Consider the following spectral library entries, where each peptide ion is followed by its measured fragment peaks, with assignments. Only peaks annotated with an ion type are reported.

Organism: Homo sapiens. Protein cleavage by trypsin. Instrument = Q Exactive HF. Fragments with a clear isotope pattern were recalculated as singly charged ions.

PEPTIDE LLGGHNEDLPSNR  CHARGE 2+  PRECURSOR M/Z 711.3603
175.12 165 y1
195.09 197 internal-GH
199.18 222 a2
456.22 119 y4-NH3
473.25 752 y4
496.18 107 internal-HNED
586.33 1000 y5
701.36 264 y6
830.40 166 y7
836.40 96 b8
944.44 782 y8
1195.54 393 y11
Assignment confidence: very high

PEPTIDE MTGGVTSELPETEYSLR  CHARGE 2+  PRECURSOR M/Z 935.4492
159.08 29 internal-TG
175.12 115 y1
201.12 24 internal-VT
205.10 26 a2
216.10 70 internal-TGG
233.09 54 b2
272.11 30 b3-H2O
315.16 81 internal-TGGV
347.14 72 b4
375.23 31 y3
428.20 27 b5-H2O
538.30 70 y4
768.39 99 y6
994.48 1000 y8
1107.57 297 y9
1236.61 93 y10
1323.64 361 y11
1424.69 505 y12
Assignment confidence: very high